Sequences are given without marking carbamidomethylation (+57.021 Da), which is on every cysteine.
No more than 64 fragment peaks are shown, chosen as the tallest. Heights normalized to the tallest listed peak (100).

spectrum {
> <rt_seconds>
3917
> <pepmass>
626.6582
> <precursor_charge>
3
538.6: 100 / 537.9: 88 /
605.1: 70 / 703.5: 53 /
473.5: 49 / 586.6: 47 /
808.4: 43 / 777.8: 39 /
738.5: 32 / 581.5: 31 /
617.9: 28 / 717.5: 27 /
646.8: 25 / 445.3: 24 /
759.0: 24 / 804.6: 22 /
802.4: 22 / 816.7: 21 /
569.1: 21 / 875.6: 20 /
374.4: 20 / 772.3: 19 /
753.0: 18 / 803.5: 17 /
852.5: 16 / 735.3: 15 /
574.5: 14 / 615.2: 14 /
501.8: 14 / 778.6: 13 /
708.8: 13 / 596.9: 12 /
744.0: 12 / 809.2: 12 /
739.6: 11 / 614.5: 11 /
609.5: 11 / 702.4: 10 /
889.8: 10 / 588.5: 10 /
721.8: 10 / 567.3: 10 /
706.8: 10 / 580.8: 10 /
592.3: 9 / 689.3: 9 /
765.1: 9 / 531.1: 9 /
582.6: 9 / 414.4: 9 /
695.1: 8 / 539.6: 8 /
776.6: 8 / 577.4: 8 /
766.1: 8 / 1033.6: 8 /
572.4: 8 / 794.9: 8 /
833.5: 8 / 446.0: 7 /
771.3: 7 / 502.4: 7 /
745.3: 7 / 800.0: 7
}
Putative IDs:
1. FDVSRVEAEQMIVQAR [high, 99%]
Calculated mass: 1876.9465 Da | Explained intensity: 27% | Backbone bonds with an ion: 8 of 15 | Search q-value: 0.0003 | Protein's organism: Rhizobium leguminosarum | Precursor neutral mass: 1876.953 Da
Fragment assignments: 374.4 [y3]; 473.5 [y4]; 581.5 [b10 2+]; 586.6 [y5]; 703.5 [b12 2+]; 717.5 [y6]; 753.0 [b13 2+]; 759.0 [y13 2+]; 808.4 [y14 2+ or b14-H2O 2+]; 833.5 [b7]; 852.5 [b15 2+]; 1033.6 [b9]

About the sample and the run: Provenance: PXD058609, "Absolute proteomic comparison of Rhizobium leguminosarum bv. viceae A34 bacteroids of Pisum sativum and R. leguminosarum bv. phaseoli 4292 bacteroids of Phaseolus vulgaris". Bacteroids purified from nodules, proteins acetone-precipitated, reduced, alkylated, digested with trypsin/Lys-C, spiked with Hi3 Phos B standard; nanoACQUITY UPLC 100 min gradient, LTQ-Orbitrap. Sample details: material: root nodule bacteroids. Digestion was done with trypsin. Measured on LTQ Orbitrap (CID). Fragment m/z values are accurate only to about 0.5.